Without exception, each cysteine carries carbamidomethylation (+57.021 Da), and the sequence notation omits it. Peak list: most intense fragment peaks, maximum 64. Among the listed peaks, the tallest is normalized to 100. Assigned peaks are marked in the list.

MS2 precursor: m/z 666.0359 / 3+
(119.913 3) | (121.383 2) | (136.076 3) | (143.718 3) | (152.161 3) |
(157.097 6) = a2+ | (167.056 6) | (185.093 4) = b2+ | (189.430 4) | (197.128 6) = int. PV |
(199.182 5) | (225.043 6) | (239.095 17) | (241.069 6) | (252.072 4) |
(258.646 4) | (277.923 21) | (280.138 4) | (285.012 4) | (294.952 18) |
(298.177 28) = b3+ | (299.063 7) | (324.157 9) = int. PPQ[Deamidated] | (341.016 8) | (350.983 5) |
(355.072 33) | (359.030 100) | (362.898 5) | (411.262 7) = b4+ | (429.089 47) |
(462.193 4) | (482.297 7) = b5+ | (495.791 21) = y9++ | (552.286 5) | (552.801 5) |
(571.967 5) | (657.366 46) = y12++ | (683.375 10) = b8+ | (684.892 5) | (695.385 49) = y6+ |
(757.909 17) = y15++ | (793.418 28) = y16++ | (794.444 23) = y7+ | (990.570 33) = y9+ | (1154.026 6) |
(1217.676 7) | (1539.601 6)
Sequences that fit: {"SPLLAGGSPPQ[Deamidated]PVVPAHKDK": "fairly high"}
Calculated mass: 1995.0789 Da; Observed mass: 1995.086 Da; Order taken from the database: S1-P2, G6-S8, P9-Q11, P12-V13, P15-K20

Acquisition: Sample source (organism): Homo sapiens. Enzymatic digestion was performed using trypsin. Fragment ions were generated by HCD.